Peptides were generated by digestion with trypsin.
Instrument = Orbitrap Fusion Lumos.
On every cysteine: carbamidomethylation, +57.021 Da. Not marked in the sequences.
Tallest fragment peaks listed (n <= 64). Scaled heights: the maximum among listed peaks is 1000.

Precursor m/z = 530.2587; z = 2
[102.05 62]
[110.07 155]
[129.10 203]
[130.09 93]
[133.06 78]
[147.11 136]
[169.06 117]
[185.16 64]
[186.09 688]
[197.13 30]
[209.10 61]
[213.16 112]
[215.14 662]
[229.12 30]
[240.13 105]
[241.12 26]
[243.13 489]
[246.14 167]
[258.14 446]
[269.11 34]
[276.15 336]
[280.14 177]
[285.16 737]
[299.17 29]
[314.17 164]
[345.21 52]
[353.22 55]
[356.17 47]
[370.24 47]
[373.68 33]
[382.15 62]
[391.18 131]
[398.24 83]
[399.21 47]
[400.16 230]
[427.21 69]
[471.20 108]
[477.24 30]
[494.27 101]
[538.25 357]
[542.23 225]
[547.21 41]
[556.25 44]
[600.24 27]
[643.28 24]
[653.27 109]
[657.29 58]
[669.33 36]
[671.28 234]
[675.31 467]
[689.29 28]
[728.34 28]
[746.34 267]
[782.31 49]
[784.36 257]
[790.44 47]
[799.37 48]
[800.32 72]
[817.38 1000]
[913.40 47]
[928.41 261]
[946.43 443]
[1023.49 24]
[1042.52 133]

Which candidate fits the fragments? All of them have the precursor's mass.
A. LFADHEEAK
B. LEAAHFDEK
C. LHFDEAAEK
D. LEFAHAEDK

The peptide is LEAAHFDEK (B). Per candidate, the matched b and y ions number 4 for A, 14 for B, 5 for C and 7 for D.

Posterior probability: 99%
Ions assigned: imm. E (102.05), imm. H (110.07), y(1)-H2O (129.10), y(1)-NH3 (130.09), y(1) (147.11), AH internal (209.10), a(2) (215.14), b(2) (243.13), y(2)-H2O (258.14), y(2) (276.15), AAH internal (280.14), b(3) (314.17), AHF internal (356.17), y(6)++ (373.68), y(3) (391.18), HFD internal (400.16), AAHF internal (427.21), AHFD internal (471.20), y(4) (538.25), y(5)-H2O (657.29), b(6) (669.33), y(5) (675.31), y(6)-H2O (728.34), y(6) (746.34), b(7) (784.36), y(7)-H2O (799.37), y(7) (817.38), b(8) (913.40), y(8)-H2O (928.41), y(8) (946.43)